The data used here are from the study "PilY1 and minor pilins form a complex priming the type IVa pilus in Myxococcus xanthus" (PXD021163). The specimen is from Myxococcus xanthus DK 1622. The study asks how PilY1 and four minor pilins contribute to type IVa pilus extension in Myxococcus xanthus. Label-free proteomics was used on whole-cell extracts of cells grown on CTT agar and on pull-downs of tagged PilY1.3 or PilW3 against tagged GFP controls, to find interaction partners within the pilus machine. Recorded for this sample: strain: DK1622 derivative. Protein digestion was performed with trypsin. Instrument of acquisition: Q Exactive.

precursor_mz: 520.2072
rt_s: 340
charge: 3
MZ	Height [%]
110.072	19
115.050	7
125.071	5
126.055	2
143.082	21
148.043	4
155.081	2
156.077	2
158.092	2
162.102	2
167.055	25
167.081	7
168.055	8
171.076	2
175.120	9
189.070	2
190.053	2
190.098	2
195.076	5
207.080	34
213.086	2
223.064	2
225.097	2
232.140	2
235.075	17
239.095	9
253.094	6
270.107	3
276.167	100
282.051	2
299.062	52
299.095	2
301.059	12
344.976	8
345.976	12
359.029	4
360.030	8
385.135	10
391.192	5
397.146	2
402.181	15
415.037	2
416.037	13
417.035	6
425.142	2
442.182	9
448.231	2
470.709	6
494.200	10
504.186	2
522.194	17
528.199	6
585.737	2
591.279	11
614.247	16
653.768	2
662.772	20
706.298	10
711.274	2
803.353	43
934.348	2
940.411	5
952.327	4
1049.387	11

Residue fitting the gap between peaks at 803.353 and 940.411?
Gap of 137.058 observed, consistent with residue mass 137.059 for histidine (H).

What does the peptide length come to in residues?
Length: 14 residues.

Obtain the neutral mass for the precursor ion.
1557.600 Da; that is (m/z − 1.00728) times 3.

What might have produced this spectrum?
1. M[+15.9949]SPGDDHPDAEDTR, very strong

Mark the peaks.
110.072 immonium H, 155.081 internal PG, 158.092 y1-NH3+, 171.076 b2-CH4SO+, 175.120 y1+, 207.080 a2+, 213.086 internal PD, 225.097 internal DH-CO, 235.075 b2+, 253.094 internal DH, 270.107 internal PGD, 276.167 y2+, 385.135 internal PGDD, 391.192 y3+, 402.181 y7++, 425.142 internal GDDH, 442.182 y12+++, 470.709 y8++, 522.194 internal PGDDH, 585.737 y10++, 591.279 y5+, 614.247 y11++, 653.768 y12-H2O++, 662.772 y12++, 706.298 y6+, 803.353 y7+, 940.411 y8+